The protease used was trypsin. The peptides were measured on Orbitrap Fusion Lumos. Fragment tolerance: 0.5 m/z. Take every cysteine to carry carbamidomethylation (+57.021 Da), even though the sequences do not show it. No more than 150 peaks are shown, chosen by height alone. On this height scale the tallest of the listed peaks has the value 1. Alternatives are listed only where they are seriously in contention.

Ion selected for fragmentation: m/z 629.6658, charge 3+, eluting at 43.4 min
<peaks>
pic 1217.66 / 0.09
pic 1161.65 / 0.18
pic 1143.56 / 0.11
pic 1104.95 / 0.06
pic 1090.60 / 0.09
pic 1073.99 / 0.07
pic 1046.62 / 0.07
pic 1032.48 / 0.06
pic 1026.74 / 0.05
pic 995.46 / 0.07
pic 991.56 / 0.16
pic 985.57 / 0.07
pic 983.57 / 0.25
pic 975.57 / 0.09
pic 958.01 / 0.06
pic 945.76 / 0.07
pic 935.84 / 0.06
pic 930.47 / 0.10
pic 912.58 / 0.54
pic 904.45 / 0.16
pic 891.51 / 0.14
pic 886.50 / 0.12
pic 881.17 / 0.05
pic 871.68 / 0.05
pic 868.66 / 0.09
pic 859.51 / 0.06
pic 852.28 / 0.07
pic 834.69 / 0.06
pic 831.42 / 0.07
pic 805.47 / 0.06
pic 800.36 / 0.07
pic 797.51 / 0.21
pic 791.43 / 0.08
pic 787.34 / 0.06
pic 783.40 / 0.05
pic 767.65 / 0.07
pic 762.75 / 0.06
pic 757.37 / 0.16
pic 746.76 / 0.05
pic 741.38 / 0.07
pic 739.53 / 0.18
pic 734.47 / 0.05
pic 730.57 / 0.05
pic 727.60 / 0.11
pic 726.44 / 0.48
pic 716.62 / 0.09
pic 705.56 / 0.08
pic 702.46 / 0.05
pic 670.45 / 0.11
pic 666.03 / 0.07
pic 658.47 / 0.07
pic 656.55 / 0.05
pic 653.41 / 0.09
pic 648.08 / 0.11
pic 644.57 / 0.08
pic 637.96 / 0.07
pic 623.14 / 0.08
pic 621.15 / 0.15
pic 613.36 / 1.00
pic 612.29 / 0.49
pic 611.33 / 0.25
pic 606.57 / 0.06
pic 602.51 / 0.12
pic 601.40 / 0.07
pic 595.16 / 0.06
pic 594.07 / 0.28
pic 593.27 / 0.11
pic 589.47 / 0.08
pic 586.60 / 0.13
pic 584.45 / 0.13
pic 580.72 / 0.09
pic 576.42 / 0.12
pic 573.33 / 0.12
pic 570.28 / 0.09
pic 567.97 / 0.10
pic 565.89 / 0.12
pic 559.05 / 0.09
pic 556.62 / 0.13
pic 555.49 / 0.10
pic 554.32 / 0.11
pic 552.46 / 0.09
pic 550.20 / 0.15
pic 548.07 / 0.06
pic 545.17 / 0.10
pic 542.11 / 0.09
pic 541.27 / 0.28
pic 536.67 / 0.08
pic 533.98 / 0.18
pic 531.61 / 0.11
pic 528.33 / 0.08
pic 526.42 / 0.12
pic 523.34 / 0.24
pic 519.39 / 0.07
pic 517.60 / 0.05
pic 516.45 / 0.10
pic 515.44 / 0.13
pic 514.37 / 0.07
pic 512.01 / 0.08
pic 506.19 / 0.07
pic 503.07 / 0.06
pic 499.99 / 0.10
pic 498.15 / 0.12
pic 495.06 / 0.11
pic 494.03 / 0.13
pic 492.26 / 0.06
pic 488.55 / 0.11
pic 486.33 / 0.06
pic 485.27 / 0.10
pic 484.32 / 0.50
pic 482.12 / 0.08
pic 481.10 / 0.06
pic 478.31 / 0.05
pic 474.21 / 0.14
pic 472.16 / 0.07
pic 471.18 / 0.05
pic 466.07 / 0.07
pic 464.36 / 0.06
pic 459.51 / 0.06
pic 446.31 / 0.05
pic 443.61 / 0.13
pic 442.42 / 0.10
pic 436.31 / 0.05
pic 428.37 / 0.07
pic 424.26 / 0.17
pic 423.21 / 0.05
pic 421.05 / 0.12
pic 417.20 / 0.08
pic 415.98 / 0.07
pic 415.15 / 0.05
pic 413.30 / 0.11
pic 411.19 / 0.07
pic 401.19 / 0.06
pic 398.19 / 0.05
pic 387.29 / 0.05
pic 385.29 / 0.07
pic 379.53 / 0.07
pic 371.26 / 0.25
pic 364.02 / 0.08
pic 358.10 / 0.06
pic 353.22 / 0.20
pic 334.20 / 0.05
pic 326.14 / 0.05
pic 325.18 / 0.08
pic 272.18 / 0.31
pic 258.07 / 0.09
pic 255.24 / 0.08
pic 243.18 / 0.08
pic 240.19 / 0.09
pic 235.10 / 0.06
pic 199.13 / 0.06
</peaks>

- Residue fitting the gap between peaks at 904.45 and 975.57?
  The two peaks differ by 71.12; this matches alanine (A), residue mass 71.04.

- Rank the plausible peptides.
  EQLAVEAYADALELVPR (confidence 0.99)

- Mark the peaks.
  258.07: b2
272.18: y2
353.22: b3-H2O or y3-H2O
371.26: y3
424.26: b4-H2O
484.32: y4
485.27: y4 13C
492.26: y9²⁺
523.34: b5-H2O
541.27: b5
542.11: b5 13C
613.36: y5
726.44: y6
727.60: y6 13C
741.38: b7
797.51: y7
904.45: b8
912.58: y8
975.57: b9
983.57: y9
1090.60: b10
1143.56: b11-H2O
1217.66: y11

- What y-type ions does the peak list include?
  y2, y3, y4, y5, y6, y7, y8, y9 and y11.